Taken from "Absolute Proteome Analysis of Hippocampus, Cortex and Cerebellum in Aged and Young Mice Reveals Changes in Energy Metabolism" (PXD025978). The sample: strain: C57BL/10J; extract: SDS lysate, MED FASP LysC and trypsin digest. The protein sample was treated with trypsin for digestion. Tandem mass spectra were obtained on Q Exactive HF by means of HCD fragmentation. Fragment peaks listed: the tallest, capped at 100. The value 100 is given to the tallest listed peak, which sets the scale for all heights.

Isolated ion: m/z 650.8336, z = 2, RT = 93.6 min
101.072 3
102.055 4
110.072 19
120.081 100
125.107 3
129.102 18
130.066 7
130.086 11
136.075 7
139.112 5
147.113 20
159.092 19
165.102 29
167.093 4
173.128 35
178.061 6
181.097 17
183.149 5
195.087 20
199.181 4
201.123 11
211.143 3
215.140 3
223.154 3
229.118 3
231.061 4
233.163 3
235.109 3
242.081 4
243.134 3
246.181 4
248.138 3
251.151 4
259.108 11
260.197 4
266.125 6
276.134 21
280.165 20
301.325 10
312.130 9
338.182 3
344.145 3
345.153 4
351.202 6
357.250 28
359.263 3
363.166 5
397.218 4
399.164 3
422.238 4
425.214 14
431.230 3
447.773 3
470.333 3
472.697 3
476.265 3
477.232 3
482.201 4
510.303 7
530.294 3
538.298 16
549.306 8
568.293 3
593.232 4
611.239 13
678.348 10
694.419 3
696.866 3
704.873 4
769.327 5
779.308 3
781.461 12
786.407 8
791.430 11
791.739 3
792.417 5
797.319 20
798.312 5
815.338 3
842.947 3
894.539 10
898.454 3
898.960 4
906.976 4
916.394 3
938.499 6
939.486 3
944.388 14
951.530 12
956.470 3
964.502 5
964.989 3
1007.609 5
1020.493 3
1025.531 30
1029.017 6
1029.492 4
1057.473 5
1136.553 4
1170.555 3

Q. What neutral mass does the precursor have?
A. That works out to 1299.653 Da: (m/z − 1.00728) × 2.

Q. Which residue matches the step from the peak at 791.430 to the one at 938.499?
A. The gap equals 147.069 and corresponds to phenylalanine (F), which has a residue mass of 147.068.

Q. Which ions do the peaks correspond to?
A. 147.113 [y1 +K], 246.181 [y2 +V], 359.263 [y3 +L], 549.306 [y5 +SC], 678.348 [y6 +E], 791.430 [y7 +I], 938.499 [y8 +F], 1025.531 [y9 +S], 276.134 [b2 +FQ], 363.166 [b3 +S], 129.102 [y1-H2O], 130.086 [y1-NH3], 568.293 [y10-H2O++], 259.108 [b2-NH3], 345.153 [b3-H2O], 1136.553 [b10-H2O], 248.138 [a2], 477.232 [SFIE internal], 101.072 [Q immonium], 102.055 [E immonium], 120.081 [F immonium]

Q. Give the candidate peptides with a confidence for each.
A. FQSFIESCLVK, confident
Further peaks fit a co-eluting peptide: GHATDEWFLLSSHIPLK/3 at m/z 651.01, with 195.087 [b2], 260.197 [y2], 266.125 [b3], 357.250 [y3], 470.333 [y4], 482.201 [b5], 611.239 [b6], 694.419 [y6], 781.461 [y7], 797.319 [b7], 894.539 [y8], 944.388 [b8], 1057.473 [b9], 1170.555 [b10]